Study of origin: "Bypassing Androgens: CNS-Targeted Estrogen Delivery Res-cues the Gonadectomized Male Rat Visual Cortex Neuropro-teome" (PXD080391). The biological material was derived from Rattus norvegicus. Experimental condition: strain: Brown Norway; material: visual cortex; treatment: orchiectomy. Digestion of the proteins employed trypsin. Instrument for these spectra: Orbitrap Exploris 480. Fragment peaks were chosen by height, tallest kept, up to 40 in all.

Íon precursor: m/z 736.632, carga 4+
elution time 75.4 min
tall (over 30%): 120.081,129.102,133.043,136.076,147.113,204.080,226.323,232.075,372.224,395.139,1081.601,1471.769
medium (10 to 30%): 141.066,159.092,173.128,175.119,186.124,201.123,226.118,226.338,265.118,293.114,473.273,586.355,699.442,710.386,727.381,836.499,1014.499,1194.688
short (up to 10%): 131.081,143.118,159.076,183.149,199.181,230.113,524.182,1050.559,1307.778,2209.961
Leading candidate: C(+57.02)AYEVTQANGKWEVLIGSTHILTPQK
Chance of being right: 90%
Modifications: carbamidomethylation on C1 | Chemical formula: C131H207N35O40S | Calculated mass: 2942.4960 Da | Backbone bonds with an ion: 12 of 25
Interpreted peaks: 147.11 is y1 | 372.22 is y3 | 473.27 is y4 | 586.36 is y5 | 699.44 is y6 | 836.50 is y7 | 1081.60 is y10 | 1194.69 is y11 | 1307.78 is y12 | 232.08 is b2 | 395.14 is b3 | 524.18 is b4 | 129.10 is y1-H2O | 133.04 is a1 | 204.08 is a2 | 173.13 is int. VT-CO | 186.12 is int. GK | 201.12 is int. VT | 226.12 is int. PQ | 230.11 is int. TQ | 265.12 is int. YE-CO | 293.11 is int. YE | 136.08 is imm Y | 159.09 is imm W